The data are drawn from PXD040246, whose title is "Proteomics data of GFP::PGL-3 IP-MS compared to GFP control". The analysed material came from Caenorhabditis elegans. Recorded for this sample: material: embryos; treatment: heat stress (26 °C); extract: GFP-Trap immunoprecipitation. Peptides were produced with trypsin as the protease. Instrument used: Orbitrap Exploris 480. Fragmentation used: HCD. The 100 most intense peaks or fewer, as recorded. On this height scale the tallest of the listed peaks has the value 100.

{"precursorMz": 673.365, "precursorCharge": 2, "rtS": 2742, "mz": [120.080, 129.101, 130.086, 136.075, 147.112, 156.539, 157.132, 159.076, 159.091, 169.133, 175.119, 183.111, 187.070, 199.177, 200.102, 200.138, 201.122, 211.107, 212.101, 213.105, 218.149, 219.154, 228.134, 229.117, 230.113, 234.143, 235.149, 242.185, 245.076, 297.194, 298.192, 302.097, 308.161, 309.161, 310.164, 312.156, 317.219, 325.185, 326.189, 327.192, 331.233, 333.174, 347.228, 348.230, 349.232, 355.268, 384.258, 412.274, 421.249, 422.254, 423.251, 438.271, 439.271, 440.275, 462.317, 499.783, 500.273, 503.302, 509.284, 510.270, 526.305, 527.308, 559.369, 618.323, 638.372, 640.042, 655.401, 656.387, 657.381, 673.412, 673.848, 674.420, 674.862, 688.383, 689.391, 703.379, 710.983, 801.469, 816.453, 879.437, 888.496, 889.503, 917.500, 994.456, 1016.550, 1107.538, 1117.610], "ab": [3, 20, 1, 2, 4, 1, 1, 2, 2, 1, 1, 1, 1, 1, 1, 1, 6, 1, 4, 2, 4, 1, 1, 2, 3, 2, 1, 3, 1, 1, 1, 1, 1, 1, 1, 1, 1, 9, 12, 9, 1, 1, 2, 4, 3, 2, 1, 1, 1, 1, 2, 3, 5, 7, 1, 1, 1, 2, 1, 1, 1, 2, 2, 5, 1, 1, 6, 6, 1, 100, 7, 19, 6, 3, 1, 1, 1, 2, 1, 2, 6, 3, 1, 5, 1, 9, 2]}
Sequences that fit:
1. EVTQSIDELLAK (secure)
Modified residues: none; Calculated monoisotopic mass: 1344.7137 Da; Matched intensity: 18%; Protein match: EGF-like domain-containing protein (C09F9.2, O62055); Location: 1374-1385; Organism: Caenorhabditis elegans; Precursor neutral mass: 1344.715 Da; Order not fixed by the main ion series: E1-V2, D7-L9
Marked peaks: y1-H2O (129.101); a2 (201.122); y8 (888.496); y2 (218.149); y1 (147.112); y6 (688.383); y8 iso1 (889.503); y10 (1117.610); b2 (229.117); y7 (801.469); y1-NH3 (130.086); b2-H2O (211.107); y9-H2O++ (499.783); y9 (1016.550); y2 iso1 (219.154); y3 (331.233); y2-H2O (200.138); b3-H2O (312.156); y6 iso1 (689.391); y9-NH3++ (500.273)